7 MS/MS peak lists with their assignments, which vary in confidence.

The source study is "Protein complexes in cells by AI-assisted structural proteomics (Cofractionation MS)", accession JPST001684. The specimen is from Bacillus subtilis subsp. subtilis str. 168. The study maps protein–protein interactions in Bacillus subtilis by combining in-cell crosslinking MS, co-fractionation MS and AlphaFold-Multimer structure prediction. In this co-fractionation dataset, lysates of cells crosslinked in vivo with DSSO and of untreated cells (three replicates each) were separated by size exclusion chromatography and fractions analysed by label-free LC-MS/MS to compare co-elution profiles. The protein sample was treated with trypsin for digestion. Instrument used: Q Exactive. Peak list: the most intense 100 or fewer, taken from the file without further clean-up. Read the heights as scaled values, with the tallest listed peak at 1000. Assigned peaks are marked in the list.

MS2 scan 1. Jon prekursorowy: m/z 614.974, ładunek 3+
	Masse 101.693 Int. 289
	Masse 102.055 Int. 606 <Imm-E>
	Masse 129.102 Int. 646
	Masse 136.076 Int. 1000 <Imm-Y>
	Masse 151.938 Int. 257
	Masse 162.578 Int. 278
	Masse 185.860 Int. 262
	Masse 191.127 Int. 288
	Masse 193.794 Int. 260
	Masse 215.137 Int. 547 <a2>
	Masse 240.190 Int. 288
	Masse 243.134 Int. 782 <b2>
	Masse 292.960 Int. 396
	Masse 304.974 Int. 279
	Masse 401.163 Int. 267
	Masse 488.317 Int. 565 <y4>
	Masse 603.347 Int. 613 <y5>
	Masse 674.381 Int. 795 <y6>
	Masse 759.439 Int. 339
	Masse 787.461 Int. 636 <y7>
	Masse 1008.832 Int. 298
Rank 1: LEYYTQEELADIVTR
Probability correct: 0.90
Not ruled out: none in contention
Modifications: none
Calculated mass: 1841.9047 Da
Matched intensity: 57%
Taxon: Bacillus subtilis

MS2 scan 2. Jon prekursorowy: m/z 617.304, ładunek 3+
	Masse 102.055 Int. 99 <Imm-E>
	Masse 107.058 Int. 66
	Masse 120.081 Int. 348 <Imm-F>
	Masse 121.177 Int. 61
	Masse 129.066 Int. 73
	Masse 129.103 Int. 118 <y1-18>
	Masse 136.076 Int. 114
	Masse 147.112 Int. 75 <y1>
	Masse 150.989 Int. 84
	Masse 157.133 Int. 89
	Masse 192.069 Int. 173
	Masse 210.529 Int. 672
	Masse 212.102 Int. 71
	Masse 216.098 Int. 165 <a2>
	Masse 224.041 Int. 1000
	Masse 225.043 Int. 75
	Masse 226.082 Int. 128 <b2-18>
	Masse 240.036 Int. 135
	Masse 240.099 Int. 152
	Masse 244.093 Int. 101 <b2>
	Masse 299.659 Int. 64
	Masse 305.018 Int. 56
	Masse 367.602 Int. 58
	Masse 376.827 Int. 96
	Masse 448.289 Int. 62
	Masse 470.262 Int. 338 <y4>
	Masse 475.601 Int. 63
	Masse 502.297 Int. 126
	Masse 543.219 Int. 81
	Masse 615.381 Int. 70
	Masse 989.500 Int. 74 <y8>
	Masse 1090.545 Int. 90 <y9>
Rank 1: NEQQFITFDEKPPEK
Probability correct: 0.90
Not ruled out: none in contention
Modifications: none
Calculated mass: 1848.8894 Da
Matched intensity: 31%
Taxon: Bacillus subtilis

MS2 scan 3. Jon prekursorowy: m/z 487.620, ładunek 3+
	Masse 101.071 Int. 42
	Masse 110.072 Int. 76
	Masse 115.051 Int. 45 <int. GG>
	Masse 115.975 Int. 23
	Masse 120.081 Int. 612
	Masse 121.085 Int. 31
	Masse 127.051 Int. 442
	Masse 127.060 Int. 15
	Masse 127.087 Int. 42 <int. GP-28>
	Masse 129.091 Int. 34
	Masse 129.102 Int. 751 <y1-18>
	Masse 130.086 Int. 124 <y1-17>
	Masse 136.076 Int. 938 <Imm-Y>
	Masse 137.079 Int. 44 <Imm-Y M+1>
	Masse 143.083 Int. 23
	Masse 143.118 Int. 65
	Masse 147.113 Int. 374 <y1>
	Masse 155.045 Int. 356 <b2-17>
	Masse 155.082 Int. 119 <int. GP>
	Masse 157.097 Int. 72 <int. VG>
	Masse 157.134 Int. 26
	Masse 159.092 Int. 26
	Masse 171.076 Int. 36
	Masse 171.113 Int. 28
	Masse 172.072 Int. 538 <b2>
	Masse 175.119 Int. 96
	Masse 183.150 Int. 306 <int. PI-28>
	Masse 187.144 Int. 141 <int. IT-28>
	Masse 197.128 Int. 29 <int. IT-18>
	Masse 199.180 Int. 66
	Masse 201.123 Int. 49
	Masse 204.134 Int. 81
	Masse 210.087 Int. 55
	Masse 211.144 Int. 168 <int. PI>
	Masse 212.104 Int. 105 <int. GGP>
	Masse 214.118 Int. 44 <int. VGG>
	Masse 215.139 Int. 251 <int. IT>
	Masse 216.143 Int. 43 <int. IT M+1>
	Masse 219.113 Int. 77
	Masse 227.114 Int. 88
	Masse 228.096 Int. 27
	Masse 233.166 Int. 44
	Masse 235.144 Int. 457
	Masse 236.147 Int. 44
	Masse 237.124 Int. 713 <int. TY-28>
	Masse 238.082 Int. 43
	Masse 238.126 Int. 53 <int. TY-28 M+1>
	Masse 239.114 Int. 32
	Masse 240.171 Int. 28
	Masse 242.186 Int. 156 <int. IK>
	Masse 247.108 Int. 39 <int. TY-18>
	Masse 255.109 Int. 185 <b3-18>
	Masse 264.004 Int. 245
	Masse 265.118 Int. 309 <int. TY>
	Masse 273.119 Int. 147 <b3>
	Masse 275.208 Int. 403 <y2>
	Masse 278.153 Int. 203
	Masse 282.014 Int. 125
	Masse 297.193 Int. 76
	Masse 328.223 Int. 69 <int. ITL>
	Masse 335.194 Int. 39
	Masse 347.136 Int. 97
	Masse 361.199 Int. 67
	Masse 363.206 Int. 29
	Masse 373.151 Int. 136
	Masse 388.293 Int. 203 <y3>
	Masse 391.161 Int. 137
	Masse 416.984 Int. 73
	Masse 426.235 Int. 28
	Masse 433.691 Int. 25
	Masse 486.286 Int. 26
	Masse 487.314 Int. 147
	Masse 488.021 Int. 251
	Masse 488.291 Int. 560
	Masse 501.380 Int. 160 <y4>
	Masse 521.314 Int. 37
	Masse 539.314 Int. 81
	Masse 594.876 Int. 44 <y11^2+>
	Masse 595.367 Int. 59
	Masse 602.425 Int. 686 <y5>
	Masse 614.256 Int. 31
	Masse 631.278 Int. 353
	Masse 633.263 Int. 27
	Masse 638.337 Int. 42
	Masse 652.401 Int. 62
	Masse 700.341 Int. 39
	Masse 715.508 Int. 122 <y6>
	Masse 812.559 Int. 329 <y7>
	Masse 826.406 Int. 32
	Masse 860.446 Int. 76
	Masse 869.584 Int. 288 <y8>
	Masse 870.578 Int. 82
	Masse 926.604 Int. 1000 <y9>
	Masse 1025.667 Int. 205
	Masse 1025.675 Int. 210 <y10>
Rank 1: GNTYVGGPITLIKK
Probability correct: 0.99
Not ruled out: none in contention
Modifications: none
Calculated mass: 1459.8399 Da
Matched intensity: 61%
Taxon: Bacillus subtilis

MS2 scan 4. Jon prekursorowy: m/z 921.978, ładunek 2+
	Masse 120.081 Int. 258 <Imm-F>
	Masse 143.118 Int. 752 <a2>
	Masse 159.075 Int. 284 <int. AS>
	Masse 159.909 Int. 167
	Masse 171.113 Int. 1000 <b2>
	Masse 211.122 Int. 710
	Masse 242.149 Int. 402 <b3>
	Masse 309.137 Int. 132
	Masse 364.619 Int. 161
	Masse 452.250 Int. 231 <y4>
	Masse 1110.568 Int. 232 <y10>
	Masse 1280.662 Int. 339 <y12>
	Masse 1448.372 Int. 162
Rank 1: AVASSFGLDTIDTLTGFK
Probability correct: 0.90
Not ruled out: none in contention
Modifications: none
Calculated mass: 1841.9411 Da
Matched intensity: 72%
Taxon: Bacillus subtilis

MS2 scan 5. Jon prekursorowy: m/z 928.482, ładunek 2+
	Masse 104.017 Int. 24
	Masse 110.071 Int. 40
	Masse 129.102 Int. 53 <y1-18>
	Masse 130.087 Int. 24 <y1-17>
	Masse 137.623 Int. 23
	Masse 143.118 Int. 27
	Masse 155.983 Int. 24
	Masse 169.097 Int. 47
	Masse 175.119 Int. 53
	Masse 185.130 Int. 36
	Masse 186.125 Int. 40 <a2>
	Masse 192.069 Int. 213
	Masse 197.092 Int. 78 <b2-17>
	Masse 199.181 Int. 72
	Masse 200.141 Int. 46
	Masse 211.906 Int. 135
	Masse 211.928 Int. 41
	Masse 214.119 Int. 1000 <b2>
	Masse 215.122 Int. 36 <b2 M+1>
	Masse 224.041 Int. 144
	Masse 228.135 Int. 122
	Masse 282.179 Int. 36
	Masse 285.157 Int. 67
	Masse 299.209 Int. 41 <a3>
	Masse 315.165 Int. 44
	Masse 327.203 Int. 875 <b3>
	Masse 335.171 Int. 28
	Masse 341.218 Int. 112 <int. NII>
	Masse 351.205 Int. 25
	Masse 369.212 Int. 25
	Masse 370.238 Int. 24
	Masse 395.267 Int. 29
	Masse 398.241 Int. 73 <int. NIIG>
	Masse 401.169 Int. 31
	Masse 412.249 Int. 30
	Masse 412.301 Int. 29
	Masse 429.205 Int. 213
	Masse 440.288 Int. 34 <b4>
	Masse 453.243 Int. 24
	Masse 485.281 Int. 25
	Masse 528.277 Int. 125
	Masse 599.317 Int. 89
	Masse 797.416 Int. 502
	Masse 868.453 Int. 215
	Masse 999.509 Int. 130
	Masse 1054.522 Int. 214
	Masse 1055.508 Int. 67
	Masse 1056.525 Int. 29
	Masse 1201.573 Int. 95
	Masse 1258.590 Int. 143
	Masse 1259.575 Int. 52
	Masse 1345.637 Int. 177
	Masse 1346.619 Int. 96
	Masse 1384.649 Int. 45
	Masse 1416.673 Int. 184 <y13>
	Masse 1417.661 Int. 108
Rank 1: VNIIGFTAIGDPAYNYK
Probability correct: 0.60
Not ruled out: something else (prob. 0.40)

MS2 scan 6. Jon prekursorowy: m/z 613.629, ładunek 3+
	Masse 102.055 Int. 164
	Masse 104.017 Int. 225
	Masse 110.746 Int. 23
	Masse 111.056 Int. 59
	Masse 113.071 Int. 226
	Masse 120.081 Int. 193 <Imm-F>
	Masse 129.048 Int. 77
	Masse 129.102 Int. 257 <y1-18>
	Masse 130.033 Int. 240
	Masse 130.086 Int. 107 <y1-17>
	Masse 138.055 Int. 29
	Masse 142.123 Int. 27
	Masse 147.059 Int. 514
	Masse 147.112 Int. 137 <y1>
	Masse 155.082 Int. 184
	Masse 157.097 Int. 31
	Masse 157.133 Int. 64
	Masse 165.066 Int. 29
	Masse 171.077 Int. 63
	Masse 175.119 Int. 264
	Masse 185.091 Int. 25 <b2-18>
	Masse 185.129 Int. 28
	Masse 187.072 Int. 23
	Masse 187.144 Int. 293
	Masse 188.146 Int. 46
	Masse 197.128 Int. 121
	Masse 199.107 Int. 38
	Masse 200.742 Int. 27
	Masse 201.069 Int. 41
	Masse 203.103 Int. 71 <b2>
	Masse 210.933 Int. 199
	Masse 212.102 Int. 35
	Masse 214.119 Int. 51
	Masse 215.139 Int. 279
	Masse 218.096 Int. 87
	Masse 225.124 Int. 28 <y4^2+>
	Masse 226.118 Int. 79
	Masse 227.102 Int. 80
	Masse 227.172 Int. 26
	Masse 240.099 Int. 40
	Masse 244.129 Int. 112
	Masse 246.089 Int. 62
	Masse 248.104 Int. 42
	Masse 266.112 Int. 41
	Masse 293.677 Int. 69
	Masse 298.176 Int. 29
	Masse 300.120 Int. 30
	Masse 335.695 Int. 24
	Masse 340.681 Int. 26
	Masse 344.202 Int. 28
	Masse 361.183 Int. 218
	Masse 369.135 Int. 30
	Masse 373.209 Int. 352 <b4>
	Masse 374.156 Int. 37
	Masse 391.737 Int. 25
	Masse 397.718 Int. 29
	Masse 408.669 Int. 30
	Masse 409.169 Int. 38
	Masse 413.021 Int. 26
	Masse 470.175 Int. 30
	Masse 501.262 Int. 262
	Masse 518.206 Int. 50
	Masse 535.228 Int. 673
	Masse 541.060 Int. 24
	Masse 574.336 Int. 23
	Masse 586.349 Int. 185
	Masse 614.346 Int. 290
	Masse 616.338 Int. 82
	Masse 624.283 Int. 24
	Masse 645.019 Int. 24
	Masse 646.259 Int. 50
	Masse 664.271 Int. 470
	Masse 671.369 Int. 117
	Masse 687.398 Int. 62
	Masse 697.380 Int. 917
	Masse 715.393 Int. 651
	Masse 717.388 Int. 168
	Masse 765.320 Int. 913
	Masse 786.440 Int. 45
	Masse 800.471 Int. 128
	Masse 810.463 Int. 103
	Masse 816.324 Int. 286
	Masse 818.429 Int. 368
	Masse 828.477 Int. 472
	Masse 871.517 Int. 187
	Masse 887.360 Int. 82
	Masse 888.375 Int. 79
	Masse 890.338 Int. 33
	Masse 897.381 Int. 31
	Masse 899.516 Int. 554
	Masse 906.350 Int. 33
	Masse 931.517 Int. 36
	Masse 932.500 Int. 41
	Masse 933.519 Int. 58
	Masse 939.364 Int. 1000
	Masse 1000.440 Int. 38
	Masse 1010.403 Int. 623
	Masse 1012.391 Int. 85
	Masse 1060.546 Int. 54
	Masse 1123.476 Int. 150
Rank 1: TTAVNLTNPFTDDTNSK
Probability correct: 0.90
Not ruled out: none in contention
Modifications: none
Calculated mass: 1837.8694 Da
Matched intensity: 8%
Taxon: Bacillus subtilis

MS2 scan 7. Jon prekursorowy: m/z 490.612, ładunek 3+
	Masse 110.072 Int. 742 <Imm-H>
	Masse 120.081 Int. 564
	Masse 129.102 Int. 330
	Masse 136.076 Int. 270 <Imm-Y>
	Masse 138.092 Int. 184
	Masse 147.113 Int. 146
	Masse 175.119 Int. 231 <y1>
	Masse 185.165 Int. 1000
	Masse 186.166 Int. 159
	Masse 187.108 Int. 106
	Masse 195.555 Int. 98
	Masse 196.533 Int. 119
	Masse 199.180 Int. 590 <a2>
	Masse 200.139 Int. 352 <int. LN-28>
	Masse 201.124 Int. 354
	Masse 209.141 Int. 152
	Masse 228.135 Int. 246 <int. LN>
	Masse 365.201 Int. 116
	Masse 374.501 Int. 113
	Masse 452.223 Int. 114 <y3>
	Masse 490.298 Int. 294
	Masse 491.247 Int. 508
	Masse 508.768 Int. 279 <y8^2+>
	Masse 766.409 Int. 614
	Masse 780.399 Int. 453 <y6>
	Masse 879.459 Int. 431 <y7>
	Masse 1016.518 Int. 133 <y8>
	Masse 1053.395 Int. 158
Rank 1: LLNIHVNTLNYR
Probability correct: 0.90
Not ruled out: none in contention
Modifications: none
Calculated mass: 1468.8150 Da
Matched intensity: 43%
Taxon: Bacillus subtilis